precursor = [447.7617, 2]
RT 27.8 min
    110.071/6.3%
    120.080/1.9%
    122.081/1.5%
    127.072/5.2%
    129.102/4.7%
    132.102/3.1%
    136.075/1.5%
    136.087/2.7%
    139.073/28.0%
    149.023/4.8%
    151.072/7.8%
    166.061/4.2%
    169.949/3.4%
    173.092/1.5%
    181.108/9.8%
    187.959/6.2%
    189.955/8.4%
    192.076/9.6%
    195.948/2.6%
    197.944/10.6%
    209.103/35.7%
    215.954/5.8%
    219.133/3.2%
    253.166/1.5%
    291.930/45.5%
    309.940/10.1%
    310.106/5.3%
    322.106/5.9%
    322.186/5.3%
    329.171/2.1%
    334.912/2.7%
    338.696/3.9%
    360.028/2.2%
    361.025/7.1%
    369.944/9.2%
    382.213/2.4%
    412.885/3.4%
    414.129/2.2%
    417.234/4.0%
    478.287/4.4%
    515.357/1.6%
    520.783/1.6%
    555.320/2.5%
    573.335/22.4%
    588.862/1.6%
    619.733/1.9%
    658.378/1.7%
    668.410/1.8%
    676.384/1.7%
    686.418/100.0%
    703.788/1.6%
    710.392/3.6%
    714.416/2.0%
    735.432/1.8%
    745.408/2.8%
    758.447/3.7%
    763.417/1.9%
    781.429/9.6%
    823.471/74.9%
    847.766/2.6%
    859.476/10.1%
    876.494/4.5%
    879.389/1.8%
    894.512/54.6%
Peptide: AHLRPTSL
Confidence in the match: 99%
Bonds covered: 6 of 7
Source protein: 182 kDa tankyrase-1-binding protein (TNKS1BP1, Q9C0C2)
Protein positions: 416-423
Precursor neutral mass: 893.509 Da
Residues the ladder does not order: P5-T6
Annotation: immonium H (110.071) | y_1 (132.102) | a_2 (181.108) | b_2 (209.103) | y_2 (219.133) | b_3 (322.186) | b_6 2+ (338.696) | b_7 2+ (382.213) | y_4 (417.234) | b_4 (478.287) | y_5-H2O (555.320) | y_5 (573.335) | b_6-H2O (658.378) | y_6-H2O (668.410) | b_6 (676.384) | y_6 (686.418) | b_7-H2O (745.408) | b_7 (763.417) | y_7 (823.471) | prec (894.512)

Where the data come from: organism=Homo sapiens. The study asks whether proteasome-catalyzed peptide cis-splicing generates HLA class I-bound HIV-1 epitopes on infected cells. HLA-I peptides were immunoprecipitated from HIV-1-infected and uninfected human cell lines (C8166 T cells and CD4.221 single HLA allele transfectants) and sequenced de novo by LC-MS/MS to find spliced viral peptides. Sample conditions: strain: C8166; material: T cell line cells; treatment: HIV-1 IIIB infection; extract: HLA class I-bound peptides (W6/32 immunoprecipitation). Digestion enzyme: none used. Spectra from Orbitrap Fusion Lumos.